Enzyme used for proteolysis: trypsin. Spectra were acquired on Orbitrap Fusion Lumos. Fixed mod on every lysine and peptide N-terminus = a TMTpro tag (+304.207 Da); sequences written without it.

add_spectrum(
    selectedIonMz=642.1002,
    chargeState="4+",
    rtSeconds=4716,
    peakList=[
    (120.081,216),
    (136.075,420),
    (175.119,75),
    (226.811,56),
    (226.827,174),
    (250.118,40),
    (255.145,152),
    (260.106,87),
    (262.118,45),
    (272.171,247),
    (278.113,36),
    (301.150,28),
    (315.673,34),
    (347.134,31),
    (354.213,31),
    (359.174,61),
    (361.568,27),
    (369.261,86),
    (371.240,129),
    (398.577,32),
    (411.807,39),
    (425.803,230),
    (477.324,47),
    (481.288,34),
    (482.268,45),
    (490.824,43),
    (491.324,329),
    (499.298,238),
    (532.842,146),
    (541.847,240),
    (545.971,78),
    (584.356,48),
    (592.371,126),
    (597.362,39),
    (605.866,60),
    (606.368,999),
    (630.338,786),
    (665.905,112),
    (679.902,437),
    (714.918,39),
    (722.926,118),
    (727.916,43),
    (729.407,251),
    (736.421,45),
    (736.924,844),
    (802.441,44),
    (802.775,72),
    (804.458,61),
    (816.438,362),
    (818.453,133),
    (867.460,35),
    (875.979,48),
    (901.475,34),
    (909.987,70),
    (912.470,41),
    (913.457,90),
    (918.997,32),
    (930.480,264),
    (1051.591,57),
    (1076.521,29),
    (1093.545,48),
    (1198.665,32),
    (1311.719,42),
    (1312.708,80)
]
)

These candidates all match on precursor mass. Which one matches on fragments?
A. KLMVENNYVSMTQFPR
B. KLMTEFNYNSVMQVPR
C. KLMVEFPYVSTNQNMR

B fits best. How many b and y ions match? 5 for A, 19 for B and 4 for C.

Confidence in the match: very strong, 99%
Labelled peaks: 606.368: b5++, 736.924: b7++, 630.338: y5, 679.902: b6++, 136.075: imm(Y), 816.438: y7, 491.324: b3++, 930.480: y8, 729.407: y6, 272.171: y2, 541.847: b4++, 499.298: y4, 425.803: b2++, 120.081: imm(F), 255.145: y2-NH3, 532.842: b4-H2O++, 818.453: b8++, 371.240: y3, 913.457: y8-NH3, 260.106: int. MQ, 369.261: b1++, 175.119: y1, 909.987: b10-H2O++, 359.174: int. VMQ, 1093.545: y9, 262.118: int. FN, 482.268: y4-NH3, 727.916: b7-H2O++, 912.470: y8-H2O, 250.118: int. NY-CO, 597.362: b5-H2O++, 278.113: int. NY, 481.288: y4-H2O, 315.673: y5++, 918.997: b10++, 354.213: y3-NH3, 1076.521: y9-NH3, 301.150: int. NSV